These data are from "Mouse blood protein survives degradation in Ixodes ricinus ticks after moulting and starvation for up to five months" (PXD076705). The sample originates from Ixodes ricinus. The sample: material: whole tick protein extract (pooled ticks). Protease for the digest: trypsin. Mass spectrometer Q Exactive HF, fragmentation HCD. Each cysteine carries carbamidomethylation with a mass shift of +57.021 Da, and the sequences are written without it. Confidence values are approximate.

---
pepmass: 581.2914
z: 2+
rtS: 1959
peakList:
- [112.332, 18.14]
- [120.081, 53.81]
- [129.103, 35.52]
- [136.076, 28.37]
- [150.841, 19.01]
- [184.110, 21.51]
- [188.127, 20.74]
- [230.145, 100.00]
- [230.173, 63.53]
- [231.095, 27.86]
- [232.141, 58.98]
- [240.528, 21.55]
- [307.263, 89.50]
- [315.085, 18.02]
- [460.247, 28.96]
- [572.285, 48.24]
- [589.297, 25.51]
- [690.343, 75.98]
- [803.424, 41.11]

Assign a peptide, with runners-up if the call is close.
{"QTEITEIDGR": 0.99}

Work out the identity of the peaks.
y2	232.141
y4	460.247
parent-H2O++	572.285
y5	589.297
y6	690.343
y7	803.424

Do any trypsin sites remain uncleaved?
It has none.

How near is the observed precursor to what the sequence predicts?
Calc. m/z 581.2909, error +0.8 ppm.

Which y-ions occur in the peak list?
y2, y4, y5, y6 and y7.